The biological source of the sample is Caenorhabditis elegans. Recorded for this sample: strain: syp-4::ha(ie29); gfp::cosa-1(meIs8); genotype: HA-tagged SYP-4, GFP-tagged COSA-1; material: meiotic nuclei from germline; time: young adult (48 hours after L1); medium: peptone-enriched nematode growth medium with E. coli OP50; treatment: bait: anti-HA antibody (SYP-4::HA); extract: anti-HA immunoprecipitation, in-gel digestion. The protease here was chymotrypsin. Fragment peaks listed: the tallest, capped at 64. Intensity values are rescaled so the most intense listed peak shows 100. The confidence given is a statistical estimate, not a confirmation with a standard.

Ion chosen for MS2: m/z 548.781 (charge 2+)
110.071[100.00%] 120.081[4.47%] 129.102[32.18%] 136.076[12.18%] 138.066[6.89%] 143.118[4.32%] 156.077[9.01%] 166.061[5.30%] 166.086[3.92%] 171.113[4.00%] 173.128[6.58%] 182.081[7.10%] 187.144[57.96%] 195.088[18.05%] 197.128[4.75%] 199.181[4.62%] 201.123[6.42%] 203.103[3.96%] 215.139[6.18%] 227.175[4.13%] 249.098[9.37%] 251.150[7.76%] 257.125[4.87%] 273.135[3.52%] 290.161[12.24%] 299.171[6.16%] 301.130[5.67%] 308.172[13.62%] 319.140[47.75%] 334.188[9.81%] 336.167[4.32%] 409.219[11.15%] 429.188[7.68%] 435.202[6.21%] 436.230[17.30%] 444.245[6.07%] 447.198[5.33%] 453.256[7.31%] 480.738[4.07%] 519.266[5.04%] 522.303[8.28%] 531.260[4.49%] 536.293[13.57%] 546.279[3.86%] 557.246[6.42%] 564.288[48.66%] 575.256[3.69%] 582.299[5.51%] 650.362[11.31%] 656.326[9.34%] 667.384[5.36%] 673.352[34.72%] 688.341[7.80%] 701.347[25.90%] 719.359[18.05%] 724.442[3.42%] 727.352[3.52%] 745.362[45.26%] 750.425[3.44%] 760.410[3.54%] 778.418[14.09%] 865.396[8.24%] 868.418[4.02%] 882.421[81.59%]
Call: TLHGLQQHY
Posterior probability: 99%
Alternatives: none in contention
PTMs: none
Molecular formula: C49H73N15O14
Theoretical neutral mass: 1095.5461 Da
Bond coverage: 7 of 8
Source protein: Spliceosome RNA helicase DDX39B homolog (hel-1, Q18212)
Residues: 254-262
Species: Caenorhabditis elegans
Marked peaks: H immonium (110.071), Y immonium (136.076), internal-GL-CO (143.118), internal-GL (171.113), y1+ (182.081), a2+ (187.144), internal-HG (195.088), b2-H2O+ (197.128), b2+ (215.139), internal-LH (251.150), internal-QQ (257.125), internal-GLQ (299.171), y2-H2O+ (301.130), internal-LHG (308.172), y2+ (319.140), b3-H2O+ (334.188), b4+ (409.219), y3-H2O+ (429.188), internal-HGLQ (436.230), y3+ (447.198), b5+ (522.303), y4-H2O+ (557.246), y4+ (575.256), b6+ (650.362), y5+ (688.341), y6+ (745.362), a7+ (750.425), b7-H2O+ (760.410), b7+ (778.418), y7-NH3+ (865.396), y7+ (882.421)